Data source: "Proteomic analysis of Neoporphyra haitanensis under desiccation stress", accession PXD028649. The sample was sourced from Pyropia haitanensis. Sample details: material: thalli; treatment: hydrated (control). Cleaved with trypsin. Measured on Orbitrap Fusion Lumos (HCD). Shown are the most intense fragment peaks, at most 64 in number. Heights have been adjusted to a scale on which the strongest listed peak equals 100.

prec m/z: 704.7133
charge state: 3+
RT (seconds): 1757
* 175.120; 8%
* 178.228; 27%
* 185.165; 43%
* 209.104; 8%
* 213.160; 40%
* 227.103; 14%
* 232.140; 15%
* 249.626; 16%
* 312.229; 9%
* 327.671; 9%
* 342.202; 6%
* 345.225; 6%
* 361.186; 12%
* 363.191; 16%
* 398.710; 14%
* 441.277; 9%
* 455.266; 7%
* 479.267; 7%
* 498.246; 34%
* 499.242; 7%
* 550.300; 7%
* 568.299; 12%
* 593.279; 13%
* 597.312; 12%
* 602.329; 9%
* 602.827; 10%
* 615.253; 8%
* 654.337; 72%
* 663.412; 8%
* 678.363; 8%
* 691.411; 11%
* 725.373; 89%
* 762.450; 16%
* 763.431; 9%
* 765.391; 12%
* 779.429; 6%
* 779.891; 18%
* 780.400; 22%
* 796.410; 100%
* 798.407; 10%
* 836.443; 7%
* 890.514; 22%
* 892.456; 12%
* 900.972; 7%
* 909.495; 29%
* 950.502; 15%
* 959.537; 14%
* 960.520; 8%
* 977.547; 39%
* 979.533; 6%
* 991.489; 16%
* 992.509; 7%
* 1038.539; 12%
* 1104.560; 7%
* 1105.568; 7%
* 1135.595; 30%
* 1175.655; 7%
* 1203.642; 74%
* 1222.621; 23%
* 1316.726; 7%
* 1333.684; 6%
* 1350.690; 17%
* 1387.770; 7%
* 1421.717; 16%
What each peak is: y1 175.120; y2 232.140; y3 361.186; y4 498.246; y4^2 249.626; y5 597.312; y6 654.337; y6^2 327.671; y7 725.373; y7^2 363.191; y8 796.410; y8^2 398.710; y9 909.495; y10 1038.539; y11 1135.595; y11^2 568.299; y12 1222.621; y13 1350.690; y14 1421.717; y15^2 779.891; y16^2 836.443; y17^2 900.972; y18^2 950.502; b2 213.160; b3 312.229; b4 441.277; b6 691.411; b7 762.450; b8 890.514; b9 977.547; b11 1203.642; b11^2 602.329; b12 1316.726; b13 1387.770; y9-NH3 892.456; b9-H2O 959.537; b9-NH3 960.520; a2 185.165; a11 1175.655; int HA 209.104; int PE 227.103; int LVE 342.202; int VELH 479.267; b11^2 13C 602.827; y15^2 13C 780.400
First choice: VLVELHAQSPEIAAGVHEGR
Estimated probability: 99%
Bond coverage: 18 of 19
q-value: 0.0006